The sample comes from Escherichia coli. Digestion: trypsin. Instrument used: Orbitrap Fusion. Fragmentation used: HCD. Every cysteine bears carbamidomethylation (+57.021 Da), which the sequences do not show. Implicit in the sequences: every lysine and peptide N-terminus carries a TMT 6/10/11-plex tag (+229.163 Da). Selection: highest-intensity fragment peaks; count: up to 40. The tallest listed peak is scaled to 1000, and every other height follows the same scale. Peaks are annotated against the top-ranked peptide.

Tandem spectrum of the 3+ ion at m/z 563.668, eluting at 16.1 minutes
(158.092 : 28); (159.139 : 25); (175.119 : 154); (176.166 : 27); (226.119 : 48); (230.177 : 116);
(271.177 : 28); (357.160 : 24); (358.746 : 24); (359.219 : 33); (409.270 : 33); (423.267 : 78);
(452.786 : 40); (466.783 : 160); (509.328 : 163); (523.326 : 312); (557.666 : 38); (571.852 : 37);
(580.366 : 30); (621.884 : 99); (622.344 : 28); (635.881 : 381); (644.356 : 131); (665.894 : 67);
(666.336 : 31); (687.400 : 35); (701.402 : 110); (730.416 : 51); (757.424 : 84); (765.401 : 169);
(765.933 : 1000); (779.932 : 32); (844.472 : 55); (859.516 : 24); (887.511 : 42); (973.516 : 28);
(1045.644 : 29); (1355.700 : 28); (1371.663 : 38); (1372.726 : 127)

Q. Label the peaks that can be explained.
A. y1 at 175.119; y5 at 644.356; y6 at 757.424; y7 at 844.472; y8 at 973.516; y9^2 at 665.894; b1 at 359.219; b2^2 at 358.746; b3^2 at 423.267; b4^2 at 466.783; b5 at 1045.644; b5^2 at 523.326; b6^2 at 571.852; b7^2 at 635.881; b8^2 at 701.402; y1-NH3 at 158.092; y2-NH3 at 271.177; precursor-H2O^3 at 557.666

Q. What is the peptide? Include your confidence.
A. EKESLPQMLR
Confidence: confident

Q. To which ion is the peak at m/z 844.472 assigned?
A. For m/z 844.472, the assignment is y7: the last 7 residues (SLPQMLR), charge 1+.